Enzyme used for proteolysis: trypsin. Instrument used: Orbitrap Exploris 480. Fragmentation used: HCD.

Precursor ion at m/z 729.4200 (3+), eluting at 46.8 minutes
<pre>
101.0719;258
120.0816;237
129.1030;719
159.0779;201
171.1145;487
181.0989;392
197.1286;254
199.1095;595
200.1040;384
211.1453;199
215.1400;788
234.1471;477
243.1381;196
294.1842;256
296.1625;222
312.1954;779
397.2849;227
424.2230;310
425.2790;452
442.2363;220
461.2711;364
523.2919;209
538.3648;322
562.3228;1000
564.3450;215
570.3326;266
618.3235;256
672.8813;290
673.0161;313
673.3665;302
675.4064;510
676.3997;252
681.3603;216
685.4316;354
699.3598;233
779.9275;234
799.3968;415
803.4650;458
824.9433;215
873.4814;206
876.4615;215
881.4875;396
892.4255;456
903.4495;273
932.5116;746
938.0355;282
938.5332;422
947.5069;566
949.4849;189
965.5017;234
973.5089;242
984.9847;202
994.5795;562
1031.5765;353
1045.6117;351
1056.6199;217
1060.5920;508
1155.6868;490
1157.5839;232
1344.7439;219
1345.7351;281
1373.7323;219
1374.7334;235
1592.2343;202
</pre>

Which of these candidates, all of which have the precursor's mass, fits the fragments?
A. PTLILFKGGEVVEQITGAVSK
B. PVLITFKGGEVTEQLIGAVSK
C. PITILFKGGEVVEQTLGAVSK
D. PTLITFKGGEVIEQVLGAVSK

A; PTLILFKGGEVVEQITGAVSK.

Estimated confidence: 99%
Ions assigned:
| m/z | ion |
|---|---|
| 101.0719 | Q immonium |
| 120.0816 | F immonium |
| 129.1030 | y_1-18 |
| 159.0779 | internal TG |
| 171.1145 | a_2 |
| 181.0989 | b_2-18 |
| 197.1286 | internal TL-18 |
| 199.1095 | b_2 |
| 215.1400 | internal TL |
| 234.1471 | y_2 |
| 294.1842 | b_3-18 |
| 312.1954 | b_3 |
| 397.2849 | a_4 |
| 425.2790 | b_4 |
| 461.2711 | y_5 |
| 538.3648 | b_5 |
| 562.3228 | y_6 |
| 675.4064 | y_7 |
| 685.4316 | b_6 |
| 803.4650 | y_8 |
| 824.9433 | y_16^2 |
| 881.4875 | y_17^2 |
| 932.5116 | y_9 |
| 938.0355 | y_18^2 |
| 938.5332 | y_18^2 isotope |
| 994.5795 | y_19^2 |
| 1031.5765 | y_10 |
| 1056.6199 | b_10 |
| 1155.6868 | b_11 |
| 1373.7323 | y_14 |
| 1374.7334 | y_14 isotope |